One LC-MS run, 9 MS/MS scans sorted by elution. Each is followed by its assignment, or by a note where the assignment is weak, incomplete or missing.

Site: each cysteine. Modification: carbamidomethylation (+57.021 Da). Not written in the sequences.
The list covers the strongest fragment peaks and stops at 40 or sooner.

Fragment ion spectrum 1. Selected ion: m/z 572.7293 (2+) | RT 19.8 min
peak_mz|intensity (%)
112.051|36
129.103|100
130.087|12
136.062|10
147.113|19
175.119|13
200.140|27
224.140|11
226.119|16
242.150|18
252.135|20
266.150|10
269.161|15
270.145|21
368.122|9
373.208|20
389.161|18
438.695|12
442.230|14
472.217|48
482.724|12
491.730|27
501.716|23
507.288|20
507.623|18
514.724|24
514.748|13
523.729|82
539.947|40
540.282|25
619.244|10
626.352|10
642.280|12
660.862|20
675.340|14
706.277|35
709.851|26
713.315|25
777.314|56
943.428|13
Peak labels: 147.113 is y1, 129.103 is y1-H2O, 130.087 is y1-NH3
Leading candidate: MSPSYHQS[Phospho]K
Match confidence: 15%
Could also be: MS[Phospho]PSYHQSK (confidence 10%); MSPS[Phospho]YHQSK (confidence 5%)

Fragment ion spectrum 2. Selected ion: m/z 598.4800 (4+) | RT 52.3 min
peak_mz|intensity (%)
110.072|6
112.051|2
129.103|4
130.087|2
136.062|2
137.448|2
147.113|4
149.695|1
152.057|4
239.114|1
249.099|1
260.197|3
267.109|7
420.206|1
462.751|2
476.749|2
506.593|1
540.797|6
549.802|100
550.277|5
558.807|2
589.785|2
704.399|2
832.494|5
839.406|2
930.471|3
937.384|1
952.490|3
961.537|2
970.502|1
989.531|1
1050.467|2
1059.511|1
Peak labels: no assignments
Leading candidate: unidentified

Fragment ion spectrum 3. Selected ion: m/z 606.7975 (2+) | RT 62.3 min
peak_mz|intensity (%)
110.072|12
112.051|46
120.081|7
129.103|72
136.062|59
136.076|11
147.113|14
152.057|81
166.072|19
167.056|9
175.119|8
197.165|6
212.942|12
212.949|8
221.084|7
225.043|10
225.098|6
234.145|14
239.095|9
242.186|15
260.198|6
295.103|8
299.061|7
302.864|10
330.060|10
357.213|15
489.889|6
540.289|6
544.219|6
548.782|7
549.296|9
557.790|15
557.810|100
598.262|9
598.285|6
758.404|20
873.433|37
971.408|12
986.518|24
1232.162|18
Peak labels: no assignments
Leading candidate: no peptide assigned

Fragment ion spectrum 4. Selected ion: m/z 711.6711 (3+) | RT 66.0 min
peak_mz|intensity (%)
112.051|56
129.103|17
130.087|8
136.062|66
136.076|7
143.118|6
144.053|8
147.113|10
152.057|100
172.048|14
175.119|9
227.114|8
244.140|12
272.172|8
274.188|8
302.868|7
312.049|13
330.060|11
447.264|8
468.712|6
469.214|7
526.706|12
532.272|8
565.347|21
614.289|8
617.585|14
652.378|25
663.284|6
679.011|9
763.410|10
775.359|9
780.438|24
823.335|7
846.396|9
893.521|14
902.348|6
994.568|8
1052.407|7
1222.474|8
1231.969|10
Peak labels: no assignments
Leading candidate: not identified

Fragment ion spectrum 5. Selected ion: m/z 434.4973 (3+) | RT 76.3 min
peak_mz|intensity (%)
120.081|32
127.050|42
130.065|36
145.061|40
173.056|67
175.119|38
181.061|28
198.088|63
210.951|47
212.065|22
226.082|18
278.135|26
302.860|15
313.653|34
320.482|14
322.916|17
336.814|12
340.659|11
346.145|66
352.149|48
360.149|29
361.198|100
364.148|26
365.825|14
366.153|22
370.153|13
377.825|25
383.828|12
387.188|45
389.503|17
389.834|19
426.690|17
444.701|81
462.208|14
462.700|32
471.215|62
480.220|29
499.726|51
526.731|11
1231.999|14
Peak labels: no assignments
Leading candidate: unknown

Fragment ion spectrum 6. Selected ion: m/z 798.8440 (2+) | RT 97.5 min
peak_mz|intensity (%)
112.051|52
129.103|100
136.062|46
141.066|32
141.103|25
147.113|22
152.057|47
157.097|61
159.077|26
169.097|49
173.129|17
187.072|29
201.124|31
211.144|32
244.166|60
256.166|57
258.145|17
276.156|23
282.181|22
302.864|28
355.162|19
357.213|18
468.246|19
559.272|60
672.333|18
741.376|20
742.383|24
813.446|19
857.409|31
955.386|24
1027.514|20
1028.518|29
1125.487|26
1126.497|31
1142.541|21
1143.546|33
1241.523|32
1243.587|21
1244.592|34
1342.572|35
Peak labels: no assignments
Leading candidate: no peptide assigned

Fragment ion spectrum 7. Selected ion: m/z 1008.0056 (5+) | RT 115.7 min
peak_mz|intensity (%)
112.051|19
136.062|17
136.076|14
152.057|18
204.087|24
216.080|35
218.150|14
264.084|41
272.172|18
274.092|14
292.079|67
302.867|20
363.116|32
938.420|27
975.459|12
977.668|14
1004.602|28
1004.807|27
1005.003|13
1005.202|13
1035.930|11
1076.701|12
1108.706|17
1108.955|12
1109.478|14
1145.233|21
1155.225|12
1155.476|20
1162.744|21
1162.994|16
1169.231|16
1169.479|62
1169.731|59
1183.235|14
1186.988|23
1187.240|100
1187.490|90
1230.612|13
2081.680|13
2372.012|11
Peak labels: no assignments
Leading candidate: not identified

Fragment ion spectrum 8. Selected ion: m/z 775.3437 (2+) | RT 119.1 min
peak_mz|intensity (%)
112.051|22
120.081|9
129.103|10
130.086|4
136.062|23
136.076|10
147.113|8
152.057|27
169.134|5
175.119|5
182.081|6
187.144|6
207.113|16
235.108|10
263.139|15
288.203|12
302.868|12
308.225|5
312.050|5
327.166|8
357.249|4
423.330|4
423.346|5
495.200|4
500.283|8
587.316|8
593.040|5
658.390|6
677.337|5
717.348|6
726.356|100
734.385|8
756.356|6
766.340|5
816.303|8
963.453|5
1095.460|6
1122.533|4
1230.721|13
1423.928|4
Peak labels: no assignments
Leading candidate: no reliable match

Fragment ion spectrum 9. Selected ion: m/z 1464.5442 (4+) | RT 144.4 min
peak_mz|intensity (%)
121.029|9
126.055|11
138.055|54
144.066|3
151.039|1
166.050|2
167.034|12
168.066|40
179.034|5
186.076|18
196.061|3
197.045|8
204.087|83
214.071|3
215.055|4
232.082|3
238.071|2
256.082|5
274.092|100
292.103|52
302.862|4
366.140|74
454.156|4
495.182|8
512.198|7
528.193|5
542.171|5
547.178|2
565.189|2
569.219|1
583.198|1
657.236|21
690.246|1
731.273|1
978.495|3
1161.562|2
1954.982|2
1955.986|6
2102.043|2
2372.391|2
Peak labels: no assignments
Leading candidate: no reliable match

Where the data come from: Sample: Homo sapiens. Conditions of this sample: material: brain tissue, entorhinal cortex; clinical group: Alzheimer's disease (Braak stage III-IV); extract: Fe(III)-IMAC phosphopeptide enrichment. The digesting enzyme was trypsin. The peptide ions were fragmented by HCD; the mass spectrometer was Q Exactive HF.